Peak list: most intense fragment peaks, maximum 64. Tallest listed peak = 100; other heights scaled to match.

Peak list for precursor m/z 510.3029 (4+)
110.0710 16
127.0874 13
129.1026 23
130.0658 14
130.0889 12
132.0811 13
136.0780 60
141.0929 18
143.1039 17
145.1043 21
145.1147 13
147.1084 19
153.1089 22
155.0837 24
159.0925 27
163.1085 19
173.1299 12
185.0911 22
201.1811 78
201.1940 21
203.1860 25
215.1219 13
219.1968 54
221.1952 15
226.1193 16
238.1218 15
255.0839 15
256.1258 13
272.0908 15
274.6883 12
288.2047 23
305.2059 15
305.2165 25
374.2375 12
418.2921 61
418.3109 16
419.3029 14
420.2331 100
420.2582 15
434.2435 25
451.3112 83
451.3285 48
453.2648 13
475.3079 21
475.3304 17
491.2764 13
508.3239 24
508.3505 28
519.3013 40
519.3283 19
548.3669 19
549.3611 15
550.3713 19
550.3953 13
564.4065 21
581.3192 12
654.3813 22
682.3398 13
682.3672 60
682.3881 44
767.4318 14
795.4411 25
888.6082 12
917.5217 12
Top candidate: [iTRAQ8plex]-LSQLTNDEVLGLK[iTRAQ8plex]
Confidence: uncertain
Alternatives: -
Observed mass: 2037.182 Da
Fragment matches:
451.3112: y(1)
564.4065: y(2)
767.4318: y(11)^2
418.2921: b(1)

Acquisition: The sample was taken from Arachis hypogaea. Sample conditions: run type: fraction series; material: shell; extract: high-pH reversed-phase peptide fraction; itraq channels: mixed treatment conditions. enzyme=trypsin. The data come from TripleTOF 5600.